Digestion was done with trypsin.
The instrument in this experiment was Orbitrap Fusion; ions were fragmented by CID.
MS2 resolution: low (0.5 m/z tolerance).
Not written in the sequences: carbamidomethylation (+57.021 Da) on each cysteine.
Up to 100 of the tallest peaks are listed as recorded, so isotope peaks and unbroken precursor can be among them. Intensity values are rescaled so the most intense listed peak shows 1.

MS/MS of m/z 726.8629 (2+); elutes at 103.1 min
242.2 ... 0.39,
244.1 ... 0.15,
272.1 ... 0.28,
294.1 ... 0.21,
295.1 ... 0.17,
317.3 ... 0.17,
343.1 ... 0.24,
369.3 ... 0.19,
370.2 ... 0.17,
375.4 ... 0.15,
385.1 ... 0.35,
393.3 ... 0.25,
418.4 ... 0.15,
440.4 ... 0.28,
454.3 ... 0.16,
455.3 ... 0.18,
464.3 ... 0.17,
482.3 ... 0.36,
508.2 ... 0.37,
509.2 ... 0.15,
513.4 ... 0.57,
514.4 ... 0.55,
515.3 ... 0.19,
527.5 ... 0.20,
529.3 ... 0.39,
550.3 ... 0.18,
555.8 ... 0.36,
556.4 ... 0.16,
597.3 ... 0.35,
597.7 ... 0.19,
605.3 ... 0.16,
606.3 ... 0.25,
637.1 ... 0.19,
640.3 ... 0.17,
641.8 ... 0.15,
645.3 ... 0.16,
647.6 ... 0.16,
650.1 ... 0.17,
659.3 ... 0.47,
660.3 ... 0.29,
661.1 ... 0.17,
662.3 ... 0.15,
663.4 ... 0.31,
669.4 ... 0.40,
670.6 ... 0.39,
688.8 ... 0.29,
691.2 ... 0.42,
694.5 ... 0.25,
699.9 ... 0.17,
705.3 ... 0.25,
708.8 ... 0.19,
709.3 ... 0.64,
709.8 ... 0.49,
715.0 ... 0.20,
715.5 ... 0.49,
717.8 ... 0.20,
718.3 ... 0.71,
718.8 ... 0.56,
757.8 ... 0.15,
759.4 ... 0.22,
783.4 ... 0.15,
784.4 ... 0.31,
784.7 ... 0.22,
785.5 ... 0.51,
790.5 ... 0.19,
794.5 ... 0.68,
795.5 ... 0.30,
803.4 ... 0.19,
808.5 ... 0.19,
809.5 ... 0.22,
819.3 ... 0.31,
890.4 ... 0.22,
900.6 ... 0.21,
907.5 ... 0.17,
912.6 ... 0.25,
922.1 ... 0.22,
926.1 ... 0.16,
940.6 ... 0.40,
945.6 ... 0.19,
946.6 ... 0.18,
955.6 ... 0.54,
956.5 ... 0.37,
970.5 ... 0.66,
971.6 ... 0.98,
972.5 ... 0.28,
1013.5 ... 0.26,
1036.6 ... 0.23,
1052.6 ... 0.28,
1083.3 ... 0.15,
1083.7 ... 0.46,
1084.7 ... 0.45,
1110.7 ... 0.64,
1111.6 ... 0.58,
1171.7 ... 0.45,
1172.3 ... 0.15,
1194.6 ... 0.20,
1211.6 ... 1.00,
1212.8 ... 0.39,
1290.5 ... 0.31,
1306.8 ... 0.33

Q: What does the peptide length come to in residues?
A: Number of residues: 11.

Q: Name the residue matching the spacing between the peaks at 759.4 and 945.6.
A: The gap is 186.2, which matches tryptophan (W), residue mass 186.1.

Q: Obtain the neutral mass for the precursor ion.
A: The calculation (m/z − 1.00728) × 2 returns 1451.711 Da.

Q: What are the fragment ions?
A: 242.2 -> b2 | 294.1 -> y2 | 393.3 -> y3 | 508.2 -> y4 | 509.2 -> y4 isotope | 606.3 -> y9++ | 645.3 -> b5 | 694.5 -> y5 | 718.3 -> parent-H2O++ | 759.4 -> b6 | 790.5 -> y6-H2O | 808.5 -> y6 | 945.6 -> b7 | 955.6 -> y7 | 956.5 -> y7 isotope | 1083.7 -> y8 | 1194.6 -> y9-NH3 | 1211.6 -> y9 | 1306.8 -> b10

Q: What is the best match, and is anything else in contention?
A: LQQQFNWDVFK (0.99)

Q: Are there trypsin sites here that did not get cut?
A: Missed cleavages: none.

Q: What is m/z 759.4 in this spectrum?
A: The ion b6 gives the peak at m/z 759.4; it corresponds to the first 6 residues (LQQQFN), charge 1+.